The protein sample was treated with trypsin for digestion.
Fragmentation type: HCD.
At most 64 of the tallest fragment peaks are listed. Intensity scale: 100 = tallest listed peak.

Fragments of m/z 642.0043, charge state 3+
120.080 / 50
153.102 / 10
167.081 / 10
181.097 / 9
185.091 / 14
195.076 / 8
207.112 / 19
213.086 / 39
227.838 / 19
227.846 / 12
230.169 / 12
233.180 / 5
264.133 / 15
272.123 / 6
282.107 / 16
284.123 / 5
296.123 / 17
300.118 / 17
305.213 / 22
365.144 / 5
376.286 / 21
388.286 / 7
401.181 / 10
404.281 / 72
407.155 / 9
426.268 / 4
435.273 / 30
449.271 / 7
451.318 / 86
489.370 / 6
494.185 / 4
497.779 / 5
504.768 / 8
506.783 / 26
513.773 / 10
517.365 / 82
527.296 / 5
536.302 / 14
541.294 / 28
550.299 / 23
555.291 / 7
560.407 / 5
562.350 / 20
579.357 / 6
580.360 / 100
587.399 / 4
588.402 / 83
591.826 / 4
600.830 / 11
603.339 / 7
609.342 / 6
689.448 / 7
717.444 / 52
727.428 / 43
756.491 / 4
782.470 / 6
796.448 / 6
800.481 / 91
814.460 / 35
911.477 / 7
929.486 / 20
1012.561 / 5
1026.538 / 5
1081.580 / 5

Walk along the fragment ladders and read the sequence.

Taking the precursor at m/z 642.0043 with its charge of 3+, we get a neutral mass of 1922.991 Da.

Series: y; read from: C-terminus; start: water plus a proton (19.018):
y1 451.318: +432.300 = K(+304.21)
y2 580.360: +129.042 = E
y3 727.428: +147.068 = F
y4 814.460: +87.032 = S
y5 929.486: +115.026 = D
y6 1026.538: +97.052 = P
Last y ion to whole peptide (MH+): 897.46 = a gap, not read here

b series, read from the N-terminus, beginning at a proton (1.007):
b1 404.281: +403.274 = V with the terminal +304.21
b2 517.365: +113.084 = L/I
b3 588.402: +71.037 = A
b4 717.444: +129.042 = E

Given the precursor mass, the b ion at 717.444 and the y ion at 1026.538 break bonds that are 181.02 apart: T(+79.97)

The spectrum is assigned to [+304.2071]-VLAET[+79.9663]PDSFEK[+304.2071], calculated mass 1922.989 Da. Telling L from I takes more than these masses.

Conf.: 0.99
Matched peaks: 120.08 -> immonium F, 185.09 -> internal PD-CO, 213.09 -> internal PD, 282.11 -> internal PDS-H2O, 300.12 -> internal PDS, 305.21 -> intact tag, 376.29 -> a1, 404.28 -> b1, 451.32 -> y1, 489.37 -> a2, 504.77 -> y6-H2O^2, 513.77 -> y6^2, 517.37 -> b2, 555.29 -> y7-H3PO4^2, 560.41 -> a3, 562.35 -> y2-H2O, 580.36 -> y2, 588.40 -> b3, 609.34 -> precursor-H3PO4^3, 689.45 -> a4, 717.44 -> b4, 727.43 -> y3, 796.45 -> y4-H2O, 800.48 -> b5-H3PO4, 814.46 -> y4, 911.48 -> y5-H2O, 929.49 -> y5, 1012.56 -> b7-H3PO4, 1026.54 -> y6